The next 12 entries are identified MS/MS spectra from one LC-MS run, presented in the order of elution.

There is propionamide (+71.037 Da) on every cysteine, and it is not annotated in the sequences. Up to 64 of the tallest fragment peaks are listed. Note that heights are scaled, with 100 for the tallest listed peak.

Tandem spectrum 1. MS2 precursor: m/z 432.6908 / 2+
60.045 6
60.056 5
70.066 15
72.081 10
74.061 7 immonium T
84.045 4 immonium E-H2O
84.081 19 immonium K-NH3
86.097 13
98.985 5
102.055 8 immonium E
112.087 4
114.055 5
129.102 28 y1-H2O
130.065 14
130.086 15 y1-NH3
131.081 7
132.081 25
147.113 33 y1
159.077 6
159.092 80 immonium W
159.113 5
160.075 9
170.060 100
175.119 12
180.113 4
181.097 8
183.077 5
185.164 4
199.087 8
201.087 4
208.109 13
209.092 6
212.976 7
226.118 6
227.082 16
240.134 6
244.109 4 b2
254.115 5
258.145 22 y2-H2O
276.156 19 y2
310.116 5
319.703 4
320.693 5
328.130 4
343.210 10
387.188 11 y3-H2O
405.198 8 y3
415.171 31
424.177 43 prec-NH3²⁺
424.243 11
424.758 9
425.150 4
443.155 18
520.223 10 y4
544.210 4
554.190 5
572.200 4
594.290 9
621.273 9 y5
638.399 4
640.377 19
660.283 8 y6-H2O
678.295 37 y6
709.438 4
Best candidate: WGTDEEK, probability 0.99
Formula: C37H53N9O15 | From protein: Annexin A5 (ANXA5, P81287) | Species: Bos taurus | Measured neutral mass: 863.367 Da

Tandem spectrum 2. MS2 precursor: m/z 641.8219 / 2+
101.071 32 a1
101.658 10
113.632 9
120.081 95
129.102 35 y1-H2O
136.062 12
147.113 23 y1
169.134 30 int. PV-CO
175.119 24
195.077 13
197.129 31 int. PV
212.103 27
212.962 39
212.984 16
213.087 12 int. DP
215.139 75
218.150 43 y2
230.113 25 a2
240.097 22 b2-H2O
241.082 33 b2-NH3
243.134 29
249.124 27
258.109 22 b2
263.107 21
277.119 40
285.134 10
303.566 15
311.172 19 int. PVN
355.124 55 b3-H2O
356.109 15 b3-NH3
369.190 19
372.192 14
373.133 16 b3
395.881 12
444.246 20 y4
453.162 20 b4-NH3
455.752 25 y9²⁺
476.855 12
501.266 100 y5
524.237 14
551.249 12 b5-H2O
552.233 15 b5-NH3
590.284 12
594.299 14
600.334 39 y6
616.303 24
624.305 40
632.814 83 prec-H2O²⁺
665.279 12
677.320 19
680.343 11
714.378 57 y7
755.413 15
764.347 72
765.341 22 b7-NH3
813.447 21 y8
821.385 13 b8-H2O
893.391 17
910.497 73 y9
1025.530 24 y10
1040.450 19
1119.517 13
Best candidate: QEDPVNVGPEAK, probability 0.90
Formula: C54H87N15O21 | From protein: Constitutive coactivator of peroxisome proliferator-activated receptor gamma (FAM120B, A6QNT4) | Species: Bos taurus | Measured neutral mass: 1281.629 Da

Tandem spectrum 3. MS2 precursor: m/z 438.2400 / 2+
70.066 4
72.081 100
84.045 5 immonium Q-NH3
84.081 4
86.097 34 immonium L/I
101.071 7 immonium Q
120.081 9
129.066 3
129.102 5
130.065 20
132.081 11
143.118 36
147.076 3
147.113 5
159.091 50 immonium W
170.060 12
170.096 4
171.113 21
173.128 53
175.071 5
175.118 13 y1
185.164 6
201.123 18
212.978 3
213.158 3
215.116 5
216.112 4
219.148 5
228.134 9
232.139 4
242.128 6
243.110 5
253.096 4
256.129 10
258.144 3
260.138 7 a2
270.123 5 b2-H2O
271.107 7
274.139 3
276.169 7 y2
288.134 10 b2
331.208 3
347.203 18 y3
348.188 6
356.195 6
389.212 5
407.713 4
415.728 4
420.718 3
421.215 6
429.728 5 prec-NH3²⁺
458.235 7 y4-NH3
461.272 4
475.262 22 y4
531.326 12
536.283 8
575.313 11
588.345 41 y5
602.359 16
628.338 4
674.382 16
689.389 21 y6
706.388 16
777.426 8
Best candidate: WTLQATR, probability 0.99
Formula: C39H62N12O11 | From protein: Solute carrier family 15 member 2 (SLC15A2, A0ABI0NZN6) | Species: Bos taurus | Measured neutral mass: 874.465 Da

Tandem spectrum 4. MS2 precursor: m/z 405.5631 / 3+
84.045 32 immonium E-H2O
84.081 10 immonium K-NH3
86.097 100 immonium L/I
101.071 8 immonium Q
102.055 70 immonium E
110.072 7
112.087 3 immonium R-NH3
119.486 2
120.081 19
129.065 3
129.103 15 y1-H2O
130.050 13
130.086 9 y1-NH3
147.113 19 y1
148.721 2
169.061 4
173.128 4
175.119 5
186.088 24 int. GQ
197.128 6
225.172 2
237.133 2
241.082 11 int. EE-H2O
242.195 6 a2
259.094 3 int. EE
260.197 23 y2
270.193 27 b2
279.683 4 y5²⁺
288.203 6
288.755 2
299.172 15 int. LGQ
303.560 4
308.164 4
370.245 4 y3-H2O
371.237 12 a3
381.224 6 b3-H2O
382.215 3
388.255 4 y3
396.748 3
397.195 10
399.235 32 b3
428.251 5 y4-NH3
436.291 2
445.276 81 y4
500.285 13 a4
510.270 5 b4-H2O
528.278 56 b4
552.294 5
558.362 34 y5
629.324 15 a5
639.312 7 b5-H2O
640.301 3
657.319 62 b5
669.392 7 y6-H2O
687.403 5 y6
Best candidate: RLEEELGQLK, probability 0.99
Formula: C52H91N15O18 | From protein: Cytoskeleton associated protein 4 (CKAP4, F1ME65) | Species: Bos taurus | Measured neutral mass: 1213.667 Da

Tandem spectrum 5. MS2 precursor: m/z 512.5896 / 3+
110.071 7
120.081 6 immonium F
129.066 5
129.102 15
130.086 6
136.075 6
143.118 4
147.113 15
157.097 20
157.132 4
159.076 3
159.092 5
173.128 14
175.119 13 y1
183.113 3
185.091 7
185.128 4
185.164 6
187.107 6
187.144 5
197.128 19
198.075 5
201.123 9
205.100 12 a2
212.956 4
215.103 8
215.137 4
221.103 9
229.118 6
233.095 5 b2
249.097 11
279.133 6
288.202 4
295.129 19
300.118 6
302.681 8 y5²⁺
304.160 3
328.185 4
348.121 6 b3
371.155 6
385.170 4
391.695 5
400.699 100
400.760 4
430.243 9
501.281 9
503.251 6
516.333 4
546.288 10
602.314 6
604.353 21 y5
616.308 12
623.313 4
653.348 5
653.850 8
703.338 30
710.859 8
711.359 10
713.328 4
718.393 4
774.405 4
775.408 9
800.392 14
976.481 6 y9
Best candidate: TMDVIAEGDPGFKR, probability 0.90
Formula: C66H106N18O22S | Measured neutral mass: 1534.747 Da

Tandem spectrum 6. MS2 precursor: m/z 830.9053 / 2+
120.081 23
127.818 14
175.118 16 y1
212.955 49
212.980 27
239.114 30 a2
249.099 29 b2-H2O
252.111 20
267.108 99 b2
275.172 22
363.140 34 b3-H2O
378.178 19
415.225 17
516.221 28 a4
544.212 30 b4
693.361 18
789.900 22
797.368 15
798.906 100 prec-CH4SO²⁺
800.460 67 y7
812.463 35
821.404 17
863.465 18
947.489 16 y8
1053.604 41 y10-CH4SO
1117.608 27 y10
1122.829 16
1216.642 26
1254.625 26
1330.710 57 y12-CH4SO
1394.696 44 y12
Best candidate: HENYGLM(ox)PLNSTLR, probability 0.90
Formula: C71H113N21O23S | Measured neutral mass: 1659.796 Da

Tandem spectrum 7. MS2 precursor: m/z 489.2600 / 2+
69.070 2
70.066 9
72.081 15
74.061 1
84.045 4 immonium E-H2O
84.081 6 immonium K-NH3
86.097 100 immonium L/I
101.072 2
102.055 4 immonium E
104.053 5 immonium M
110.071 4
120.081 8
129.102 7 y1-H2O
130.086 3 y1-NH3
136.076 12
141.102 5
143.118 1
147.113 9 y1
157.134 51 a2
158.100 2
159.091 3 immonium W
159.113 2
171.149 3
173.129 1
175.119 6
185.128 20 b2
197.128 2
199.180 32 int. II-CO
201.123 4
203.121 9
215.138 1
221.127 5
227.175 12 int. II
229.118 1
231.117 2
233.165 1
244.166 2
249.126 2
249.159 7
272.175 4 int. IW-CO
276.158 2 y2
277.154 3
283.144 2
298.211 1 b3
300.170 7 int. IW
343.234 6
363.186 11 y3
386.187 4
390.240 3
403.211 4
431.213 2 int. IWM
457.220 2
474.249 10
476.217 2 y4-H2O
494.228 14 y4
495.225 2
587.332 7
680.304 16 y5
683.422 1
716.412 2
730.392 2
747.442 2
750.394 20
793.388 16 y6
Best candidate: AIIWMSEK, probability 0.99
Formula: C45H72N10O12S | From protein: ATP-dependent 6-phosphofructokinase, liver type (PFKL, A1A4J1) | Species: Bos taurus | Measured neutral mass: 976.505 Da

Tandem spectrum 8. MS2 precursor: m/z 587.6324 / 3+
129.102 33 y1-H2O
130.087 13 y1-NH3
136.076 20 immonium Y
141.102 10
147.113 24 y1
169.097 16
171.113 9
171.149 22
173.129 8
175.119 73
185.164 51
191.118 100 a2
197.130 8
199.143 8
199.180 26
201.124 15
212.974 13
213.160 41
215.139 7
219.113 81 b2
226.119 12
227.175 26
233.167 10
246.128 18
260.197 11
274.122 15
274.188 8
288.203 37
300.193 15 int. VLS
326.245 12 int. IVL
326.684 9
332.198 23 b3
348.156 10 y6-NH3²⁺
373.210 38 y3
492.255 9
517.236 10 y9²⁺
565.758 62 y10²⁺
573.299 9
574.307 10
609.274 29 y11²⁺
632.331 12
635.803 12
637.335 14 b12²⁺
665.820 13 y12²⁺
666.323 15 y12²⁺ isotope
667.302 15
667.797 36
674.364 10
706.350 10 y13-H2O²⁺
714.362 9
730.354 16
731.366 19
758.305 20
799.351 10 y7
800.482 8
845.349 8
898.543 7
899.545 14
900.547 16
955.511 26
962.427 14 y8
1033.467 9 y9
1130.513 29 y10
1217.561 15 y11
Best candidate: AFIVLSPAYSSHDPEK, probability 0.99
Formula: C81H121N19O25 | From protein: medium-chain acyl-CoA ligase (ACSM5, E1BHV3) | Species: Bos taurus | Measured neutral mass: 1759.875 Da

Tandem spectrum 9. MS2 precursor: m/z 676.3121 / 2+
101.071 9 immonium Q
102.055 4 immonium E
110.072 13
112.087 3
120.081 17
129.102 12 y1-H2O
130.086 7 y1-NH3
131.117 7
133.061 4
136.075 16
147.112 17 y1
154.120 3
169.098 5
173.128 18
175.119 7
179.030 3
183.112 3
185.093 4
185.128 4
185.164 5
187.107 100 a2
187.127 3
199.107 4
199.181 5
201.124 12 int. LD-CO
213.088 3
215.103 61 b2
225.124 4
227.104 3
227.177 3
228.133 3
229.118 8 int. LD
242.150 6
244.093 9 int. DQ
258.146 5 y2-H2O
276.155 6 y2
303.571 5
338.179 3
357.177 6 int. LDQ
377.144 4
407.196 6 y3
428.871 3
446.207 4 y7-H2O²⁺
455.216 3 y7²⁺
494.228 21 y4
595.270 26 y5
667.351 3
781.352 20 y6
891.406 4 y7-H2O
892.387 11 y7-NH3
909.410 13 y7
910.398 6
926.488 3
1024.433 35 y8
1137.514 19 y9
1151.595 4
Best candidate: DVLDQWTSMEK, probability 0.99
Formula: C58H90N14O21S | From protein: medium-chain acyl-CoA ligase (ACSM3, F1MES1) | Species: Bos taurus | Measured neutral mass: 1350.610 Da

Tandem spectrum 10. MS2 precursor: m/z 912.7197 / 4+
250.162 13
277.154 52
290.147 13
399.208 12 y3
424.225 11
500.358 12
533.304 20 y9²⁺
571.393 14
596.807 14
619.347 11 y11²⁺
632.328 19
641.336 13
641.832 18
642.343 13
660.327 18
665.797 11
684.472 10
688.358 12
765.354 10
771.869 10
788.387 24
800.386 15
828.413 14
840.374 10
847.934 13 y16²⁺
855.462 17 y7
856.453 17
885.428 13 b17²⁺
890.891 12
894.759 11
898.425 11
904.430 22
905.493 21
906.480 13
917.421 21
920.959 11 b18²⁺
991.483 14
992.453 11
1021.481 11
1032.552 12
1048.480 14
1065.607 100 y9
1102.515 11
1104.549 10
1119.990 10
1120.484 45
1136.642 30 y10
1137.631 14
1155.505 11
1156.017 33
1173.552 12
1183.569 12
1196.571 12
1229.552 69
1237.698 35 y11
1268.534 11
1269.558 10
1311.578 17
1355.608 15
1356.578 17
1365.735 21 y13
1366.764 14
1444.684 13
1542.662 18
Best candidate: VAAGVLCELAQDKEAAEAIEAEGATAPLTELLHSR, probability 0.90
Formula: C156H259N43O55S | From protein: Catenin beta-1 (CTNNB1, Q0VCX4) | Species: Bos taurus | Measured neutral mass: 3646.850 Da

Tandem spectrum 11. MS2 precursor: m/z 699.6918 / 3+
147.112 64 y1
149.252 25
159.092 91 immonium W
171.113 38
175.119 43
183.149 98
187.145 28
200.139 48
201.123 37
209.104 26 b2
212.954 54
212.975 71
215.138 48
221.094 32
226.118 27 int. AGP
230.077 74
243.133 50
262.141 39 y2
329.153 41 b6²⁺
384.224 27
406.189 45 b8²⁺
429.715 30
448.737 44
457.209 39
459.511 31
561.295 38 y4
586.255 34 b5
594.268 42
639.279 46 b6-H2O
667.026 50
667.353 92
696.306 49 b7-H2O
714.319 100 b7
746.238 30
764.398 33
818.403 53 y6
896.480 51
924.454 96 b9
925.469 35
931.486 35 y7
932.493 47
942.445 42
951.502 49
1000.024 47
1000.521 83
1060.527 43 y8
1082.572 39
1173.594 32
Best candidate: HATFEAGPILELEQWIDK, probability 0.99
Formula: C97H145N23O29 | From protein: Corrinoid adenosyltransferase MMAB (MMAB, Q58D49) | Species: Bos taurus | Measured neutral mass: 2096.054 Da

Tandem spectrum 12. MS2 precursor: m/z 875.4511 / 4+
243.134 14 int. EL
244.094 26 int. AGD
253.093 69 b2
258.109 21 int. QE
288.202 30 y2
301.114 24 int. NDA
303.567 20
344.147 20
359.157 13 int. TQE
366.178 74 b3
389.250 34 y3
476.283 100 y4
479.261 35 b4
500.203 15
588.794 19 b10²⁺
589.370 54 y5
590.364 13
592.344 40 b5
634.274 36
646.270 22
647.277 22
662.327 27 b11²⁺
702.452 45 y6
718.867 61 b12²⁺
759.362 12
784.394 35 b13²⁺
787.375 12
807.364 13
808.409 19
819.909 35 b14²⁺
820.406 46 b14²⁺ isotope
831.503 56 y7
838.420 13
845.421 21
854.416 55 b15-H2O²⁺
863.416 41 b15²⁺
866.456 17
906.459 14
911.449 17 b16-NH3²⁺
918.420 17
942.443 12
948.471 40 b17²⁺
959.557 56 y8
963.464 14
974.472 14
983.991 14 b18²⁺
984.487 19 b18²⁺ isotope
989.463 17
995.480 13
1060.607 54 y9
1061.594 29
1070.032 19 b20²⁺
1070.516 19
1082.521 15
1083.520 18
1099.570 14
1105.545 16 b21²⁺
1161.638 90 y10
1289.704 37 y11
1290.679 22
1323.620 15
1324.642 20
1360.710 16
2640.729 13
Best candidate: DHILLFNDAHFLMASLGAGDAQTTQELLSTLR, probability 0.99
Formula: C154H244N42O49S | Measured neutral mass: 3497.775 Da

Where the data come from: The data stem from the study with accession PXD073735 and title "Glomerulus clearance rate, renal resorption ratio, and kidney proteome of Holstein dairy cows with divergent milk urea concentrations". The sample comes from Bos taurus. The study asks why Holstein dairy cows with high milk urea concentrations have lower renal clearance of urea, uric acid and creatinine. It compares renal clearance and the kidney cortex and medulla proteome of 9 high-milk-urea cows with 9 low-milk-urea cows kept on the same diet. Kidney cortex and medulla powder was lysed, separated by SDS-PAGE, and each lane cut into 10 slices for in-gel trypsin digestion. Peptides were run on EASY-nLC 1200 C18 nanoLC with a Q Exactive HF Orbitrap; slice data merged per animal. Sample details: strain: German Holstein; material: kidney cortex and medulla; medium: total mixed ration, 15% crude protein. Proteolysis: trypsin. Recorded on Q Exactive HF.